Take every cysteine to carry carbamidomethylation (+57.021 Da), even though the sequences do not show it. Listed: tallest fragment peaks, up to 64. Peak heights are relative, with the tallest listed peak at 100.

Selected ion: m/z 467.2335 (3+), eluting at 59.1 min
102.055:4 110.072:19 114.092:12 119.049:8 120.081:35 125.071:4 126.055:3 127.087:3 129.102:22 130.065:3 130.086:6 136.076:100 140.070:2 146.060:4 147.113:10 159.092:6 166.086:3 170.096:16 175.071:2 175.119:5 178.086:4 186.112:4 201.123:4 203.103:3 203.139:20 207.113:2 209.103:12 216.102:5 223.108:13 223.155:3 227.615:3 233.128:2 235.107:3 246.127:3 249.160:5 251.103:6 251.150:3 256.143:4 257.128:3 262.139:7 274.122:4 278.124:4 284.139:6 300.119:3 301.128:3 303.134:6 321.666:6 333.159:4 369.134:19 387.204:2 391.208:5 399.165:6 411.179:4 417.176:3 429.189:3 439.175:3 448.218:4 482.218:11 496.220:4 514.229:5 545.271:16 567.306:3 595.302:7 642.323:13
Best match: AHCLLYPPWDK
Assignment confidence: 0.99
Molecular formula: C66H94N16O16S; Calculated mass: 1398.6754 Da; Precursor error: +2.3 ppm; Precursor neutral mass: 1398.679 Da; Order taken from the database: A1-H2
Identified fragments: 147.11 y1; 262.14 y2; 448.22 y3; 545.27 y4; 642.32 y5; 321.67 y5^2+; 209.10 b2; 369.13 b3; 482.22 b4; 595.30 b5; 129.10 y1-H2O; 130.09 y1-NH3; 216.10 y3-NH3^2+; 567.31 a5; 246.13 int. CL-CO; 256.14 int. PW-CO; 274.12 int. CL; 284.14 int. PW; 387.20 int. CLL; 399.17 int. PWD; 411.18 int. HCL; 496.22 int. PPWD; 110.07 H immonium; 136.08 Y immonium; 159.09 W immonium

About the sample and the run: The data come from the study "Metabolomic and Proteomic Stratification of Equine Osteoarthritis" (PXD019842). Sample source (organism): Equus caballus. Sample details: material: synovial fluid; extract: ProteoMiner depleted. Digested with trypsin. The spectra were recorded on Q Exactive.